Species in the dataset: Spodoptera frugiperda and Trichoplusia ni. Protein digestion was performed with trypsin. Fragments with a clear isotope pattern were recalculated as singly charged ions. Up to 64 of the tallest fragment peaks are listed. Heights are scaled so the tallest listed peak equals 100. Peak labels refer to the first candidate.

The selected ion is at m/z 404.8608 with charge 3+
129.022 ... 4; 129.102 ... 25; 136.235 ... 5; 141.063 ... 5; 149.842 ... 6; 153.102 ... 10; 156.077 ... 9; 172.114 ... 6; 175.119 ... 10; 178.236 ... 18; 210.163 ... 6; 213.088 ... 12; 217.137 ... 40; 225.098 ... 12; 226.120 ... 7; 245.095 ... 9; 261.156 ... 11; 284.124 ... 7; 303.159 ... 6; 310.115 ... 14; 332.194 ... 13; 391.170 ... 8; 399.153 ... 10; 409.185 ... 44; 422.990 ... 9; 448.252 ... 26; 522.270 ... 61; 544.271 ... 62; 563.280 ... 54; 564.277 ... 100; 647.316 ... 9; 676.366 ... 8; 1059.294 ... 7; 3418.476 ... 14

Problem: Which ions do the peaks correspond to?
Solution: y(2) = 261.156; y(3) = 332.194; y(5) = 544.271; b(3) = 310.115; b(4) = 409.185; b(5) = 522.270; y(1)-H2O = 129.102; b(4)-H2O = 391.170; a(2) = 225.098; int. PDA = 284.124

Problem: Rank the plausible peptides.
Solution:
1. N[Deamidated]HGVIM[Oxidation]PDANK (0.98)

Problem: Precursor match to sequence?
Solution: That is an error of +0.1 ppm, since the calculated m/z is 404.8608.